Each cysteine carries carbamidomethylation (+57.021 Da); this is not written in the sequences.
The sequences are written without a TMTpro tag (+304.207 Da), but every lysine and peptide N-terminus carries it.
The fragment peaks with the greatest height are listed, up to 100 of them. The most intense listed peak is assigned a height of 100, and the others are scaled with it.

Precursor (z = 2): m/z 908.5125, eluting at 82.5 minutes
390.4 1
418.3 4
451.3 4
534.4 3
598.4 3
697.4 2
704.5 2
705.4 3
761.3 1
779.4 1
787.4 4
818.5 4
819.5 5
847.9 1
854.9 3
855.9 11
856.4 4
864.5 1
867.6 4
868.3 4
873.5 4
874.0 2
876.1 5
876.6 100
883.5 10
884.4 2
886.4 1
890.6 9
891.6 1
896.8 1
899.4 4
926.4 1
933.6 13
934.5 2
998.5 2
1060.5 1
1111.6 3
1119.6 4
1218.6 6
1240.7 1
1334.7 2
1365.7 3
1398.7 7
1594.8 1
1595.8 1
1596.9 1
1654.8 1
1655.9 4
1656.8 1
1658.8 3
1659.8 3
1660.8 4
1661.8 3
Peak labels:
mz,ion
451.3,y1
598.4,y2
697.4,y3
883.5,y4
998.5,y5
1111.6,y6
1398.7,y9
418.3,b1
705.4,b4
818.5,b5
933.6,b6
1119.6,b7
1218.6,b8
1365.7,b9
390.4,a1
899.4,precursor-H2O++
884.4,y4 isotope
934.5,b6 isotope
Putative peptide: IGTEIDWVM[Oxidation]K 0.99
Molecular formula: C70[13C]14H136N14[15N]4O23S | Monoisotopic mass: 1815.0098 Da | Precursor mass error: +0.4 ppm | Matched intensity: 28% | Bond coverage: 7 of 9 | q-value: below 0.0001 | From protein: Pup--protein ligase (pafA, A0ABY3WNA6) | Protein positions: 322-331 | Observed mass: 1815.010 Da

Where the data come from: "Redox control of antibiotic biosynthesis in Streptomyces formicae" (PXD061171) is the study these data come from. Derived from Streptomyces formicae. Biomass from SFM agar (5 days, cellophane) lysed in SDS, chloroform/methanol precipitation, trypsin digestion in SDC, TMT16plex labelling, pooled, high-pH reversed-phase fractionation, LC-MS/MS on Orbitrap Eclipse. Sample conditions: material: whole-cell biomass; medium: SFM agar; time: 5 days growth. Digestion protease: trypsin. Acquired on Orbitrap Eclipse with CID. Fragment masses are of low resolution, good to about 0.5 m/z.